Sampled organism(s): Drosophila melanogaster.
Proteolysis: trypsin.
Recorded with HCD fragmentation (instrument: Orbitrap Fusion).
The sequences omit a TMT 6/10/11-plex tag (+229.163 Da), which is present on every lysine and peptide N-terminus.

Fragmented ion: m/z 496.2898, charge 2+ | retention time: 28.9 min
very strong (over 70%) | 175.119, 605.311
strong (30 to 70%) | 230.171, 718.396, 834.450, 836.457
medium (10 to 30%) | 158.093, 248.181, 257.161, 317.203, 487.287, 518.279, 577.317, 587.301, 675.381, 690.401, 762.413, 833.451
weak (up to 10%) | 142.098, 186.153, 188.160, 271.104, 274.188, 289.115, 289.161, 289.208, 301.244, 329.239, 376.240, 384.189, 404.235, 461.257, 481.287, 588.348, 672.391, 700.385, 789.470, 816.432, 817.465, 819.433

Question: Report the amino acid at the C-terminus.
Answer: R, arginine.

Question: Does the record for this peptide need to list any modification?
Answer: Negative.

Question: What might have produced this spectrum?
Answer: SSGGSIVR
Chance of being right: 0.99
Also possible: -

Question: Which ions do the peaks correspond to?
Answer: [(175.119, "y1"), (274.188, "y2"), (588.348, "y6"), (675.381, "y7"), (317.203, "b1"), (404.235, "b2"), (461.257, "b3"), (518.279, "b4"), (605.311, "b5"), (718.396, "b6"), (817.465, "b7"), (158.093, "y1-17"), (257.161, "y2-17"), (587.301, "b5-18"), (700.385, "b6-18"), (289.208, "a1"), (376.240, "a2"), (577.317, "a5"), (690.401, "a6"), (789.470, "a7"), (487.287, "precursor-18^2"), (289.115, "SGGS internal"), (230.171, "cleaved tag")]

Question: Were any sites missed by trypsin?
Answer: Zero missed sites.